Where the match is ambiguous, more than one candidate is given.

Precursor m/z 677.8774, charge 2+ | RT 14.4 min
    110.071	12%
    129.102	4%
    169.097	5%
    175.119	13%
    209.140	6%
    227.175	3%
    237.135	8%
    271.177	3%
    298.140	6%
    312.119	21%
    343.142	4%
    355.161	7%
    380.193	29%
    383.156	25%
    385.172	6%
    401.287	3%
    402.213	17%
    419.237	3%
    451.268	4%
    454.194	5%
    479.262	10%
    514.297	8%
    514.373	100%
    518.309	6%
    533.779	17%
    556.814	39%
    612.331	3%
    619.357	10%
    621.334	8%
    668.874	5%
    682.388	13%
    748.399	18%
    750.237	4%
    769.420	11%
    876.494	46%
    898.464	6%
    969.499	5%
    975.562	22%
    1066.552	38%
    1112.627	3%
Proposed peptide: LEHVKETPFVR, probability 99%
Precursor error: -0.2 ppm | Cleavages seen: 8 of 10 | Protein: Asparagine--tRNA ligase (asnS, B2UPZ1) | Location: 290-300 | Protein's organism: Akkermansia muciniphila | Neutral mass: 1353.740 Da | Residues the ladder does not order: P8-V10
Interpreted peaks: {"110.07": "H immonium", "175.12": "y1", "209.14": "int(HV-CO)", "237.14": "int(HV)", "380.19": "b3", "451.27": "a4", "479.26": "b4", "518.31": "y4", "556.81": "y9^2", "612.33": "y10-H2O^2", "619.36": "y5", "621.33": "y10^2", "668.87": "prec-H2O^2", "748.40": "y6", "876.49": "y7", "975.56": "y8", "1112.63": "y9"}

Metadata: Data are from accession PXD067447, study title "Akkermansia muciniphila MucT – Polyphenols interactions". Species of origin: Akkermansia muciniphila ATCC BAA-835. Sample details: strain: MucT (ATCC BAA-835); material: cells; medium: basal medium; treatment: vehicle control; time: 21 h. Protease used: trypsin. Fragmentation was carried out by HCD, with Orbitrap Exploris 480 as the instrument.